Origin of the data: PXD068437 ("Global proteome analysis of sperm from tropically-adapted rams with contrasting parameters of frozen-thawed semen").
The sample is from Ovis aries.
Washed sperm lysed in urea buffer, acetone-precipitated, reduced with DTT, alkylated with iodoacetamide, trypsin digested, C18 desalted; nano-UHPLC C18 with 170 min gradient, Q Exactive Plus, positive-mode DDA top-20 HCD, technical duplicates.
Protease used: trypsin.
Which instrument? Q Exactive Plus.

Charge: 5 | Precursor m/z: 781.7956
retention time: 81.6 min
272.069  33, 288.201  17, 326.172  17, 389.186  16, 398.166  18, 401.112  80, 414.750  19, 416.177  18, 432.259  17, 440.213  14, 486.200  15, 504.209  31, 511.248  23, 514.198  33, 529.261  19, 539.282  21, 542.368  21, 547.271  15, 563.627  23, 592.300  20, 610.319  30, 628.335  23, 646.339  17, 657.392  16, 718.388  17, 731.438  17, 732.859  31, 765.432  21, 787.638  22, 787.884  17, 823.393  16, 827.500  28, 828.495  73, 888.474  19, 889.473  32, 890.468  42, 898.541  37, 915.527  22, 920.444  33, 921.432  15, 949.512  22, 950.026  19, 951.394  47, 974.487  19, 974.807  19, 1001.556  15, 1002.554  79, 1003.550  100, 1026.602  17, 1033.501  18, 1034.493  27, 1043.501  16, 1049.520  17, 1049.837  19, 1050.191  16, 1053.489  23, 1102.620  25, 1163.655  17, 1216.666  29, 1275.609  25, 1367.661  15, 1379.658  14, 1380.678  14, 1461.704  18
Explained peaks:
* 542.368 = y5
* 657.392 = y6
* 827.500 = y8
* 898.541 = y9
* 1026.602 = y10
* 1163.655 = y11
* 949.512 = y17^2
* 974.487 = y26^3
* 1049.520 = y28^3
* 646.339 = b7
* 1216.666 = y12-18
* 628.335 = b7-18
Peptide: IVSTTSGIPQYDTDEDTAIFKMWAAHQAAVDVAKPK
Chance of being right: 0.90
PTMs: none
Precursor error: +1.6 ppm
Explained intensity: 16%
Residues whose order the peaks leave open: I1-G7, P9-Q10, Y11-I19, F20-A25, A29-V30, V32-K36